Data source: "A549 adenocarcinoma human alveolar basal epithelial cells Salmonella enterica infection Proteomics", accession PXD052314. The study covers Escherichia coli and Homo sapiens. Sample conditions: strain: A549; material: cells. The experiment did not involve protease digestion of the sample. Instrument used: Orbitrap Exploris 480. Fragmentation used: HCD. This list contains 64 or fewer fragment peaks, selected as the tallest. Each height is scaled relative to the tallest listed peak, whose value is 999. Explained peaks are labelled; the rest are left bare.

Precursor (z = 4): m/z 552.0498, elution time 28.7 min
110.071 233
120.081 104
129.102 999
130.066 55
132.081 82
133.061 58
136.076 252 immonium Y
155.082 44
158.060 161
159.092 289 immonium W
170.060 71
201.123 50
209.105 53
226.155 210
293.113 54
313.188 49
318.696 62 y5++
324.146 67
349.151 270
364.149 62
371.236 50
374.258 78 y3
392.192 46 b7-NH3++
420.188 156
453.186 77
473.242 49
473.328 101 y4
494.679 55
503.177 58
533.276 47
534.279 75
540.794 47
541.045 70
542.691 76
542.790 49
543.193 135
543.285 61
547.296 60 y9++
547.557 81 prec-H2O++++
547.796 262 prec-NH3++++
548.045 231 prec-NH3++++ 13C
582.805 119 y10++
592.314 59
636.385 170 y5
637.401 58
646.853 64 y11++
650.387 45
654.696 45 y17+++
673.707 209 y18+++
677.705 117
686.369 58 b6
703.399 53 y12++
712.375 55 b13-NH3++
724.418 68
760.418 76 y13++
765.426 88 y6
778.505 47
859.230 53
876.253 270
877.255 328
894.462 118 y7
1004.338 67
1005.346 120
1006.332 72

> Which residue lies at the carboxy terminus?
Alanine (A)

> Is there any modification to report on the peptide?
No, none to report.

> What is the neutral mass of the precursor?
2204.170 Da, the result of (m/z minus 1.00728) times 4.

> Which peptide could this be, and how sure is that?
WGGKKENLKAAQEEYVKRA (confidence 99%)